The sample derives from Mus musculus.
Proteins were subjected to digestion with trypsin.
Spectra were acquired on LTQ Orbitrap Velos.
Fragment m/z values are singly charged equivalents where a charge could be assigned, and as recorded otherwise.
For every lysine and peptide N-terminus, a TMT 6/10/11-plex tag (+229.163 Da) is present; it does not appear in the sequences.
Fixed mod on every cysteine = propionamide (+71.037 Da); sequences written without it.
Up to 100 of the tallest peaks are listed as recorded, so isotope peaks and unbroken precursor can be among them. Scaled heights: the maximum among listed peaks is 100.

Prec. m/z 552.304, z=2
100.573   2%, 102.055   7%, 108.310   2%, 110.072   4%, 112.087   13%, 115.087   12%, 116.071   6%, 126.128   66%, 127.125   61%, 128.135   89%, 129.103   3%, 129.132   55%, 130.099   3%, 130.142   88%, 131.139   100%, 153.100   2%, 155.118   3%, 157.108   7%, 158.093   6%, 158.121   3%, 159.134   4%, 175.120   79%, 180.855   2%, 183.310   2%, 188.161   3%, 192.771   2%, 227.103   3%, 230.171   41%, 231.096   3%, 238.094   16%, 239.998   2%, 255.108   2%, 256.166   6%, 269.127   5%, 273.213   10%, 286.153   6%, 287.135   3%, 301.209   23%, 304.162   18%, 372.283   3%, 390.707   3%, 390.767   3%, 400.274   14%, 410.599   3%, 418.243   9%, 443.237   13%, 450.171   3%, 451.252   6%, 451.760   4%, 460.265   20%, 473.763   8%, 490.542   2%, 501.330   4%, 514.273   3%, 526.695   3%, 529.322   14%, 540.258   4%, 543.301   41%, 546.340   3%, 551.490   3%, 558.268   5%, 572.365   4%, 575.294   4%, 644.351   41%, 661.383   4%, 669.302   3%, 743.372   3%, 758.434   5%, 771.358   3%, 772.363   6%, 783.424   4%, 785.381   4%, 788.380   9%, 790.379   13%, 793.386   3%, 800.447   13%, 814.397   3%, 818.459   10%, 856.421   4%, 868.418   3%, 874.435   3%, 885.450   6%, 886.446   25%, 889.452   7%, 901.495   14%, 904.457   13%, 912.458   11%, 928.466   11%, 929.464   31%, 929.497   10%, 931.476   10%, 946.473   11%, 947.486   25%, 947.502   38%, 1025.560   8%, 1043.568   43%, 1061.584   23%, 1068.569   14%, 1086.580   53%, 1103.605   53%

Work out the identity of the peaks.
175.120 y1; 304.162 y2; 460.265 y3; 575.294 y4; 301.209 b1; 400.274 b2; 529.322 b3; 644.351 b4; 800.447 b5; 929.497 b6; 157.108 y1-H2O; 158.093 y1-NH3; 286.153 y2-H2O; 287.135 y2-NH3; 443.237 y3-NH3; 558.268 y4-NH3; 783.424 b5-NH3; 912.458 b6-NH3; 273.213 a1; 372.283 a2; 501.330 a3; 901.495 a6; 543.301 p-H2O++; 1103.605 p; 102.055 Imm-E; 112.087 Imm-R-NH3; 230.171 intact tag; 126.128 reporter; 127.125 reporter; 128.135 reporter; 129.132 reporter; 130.142 reporter; 131.139 reporter

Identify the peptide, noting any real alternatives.
AVEDRER 98%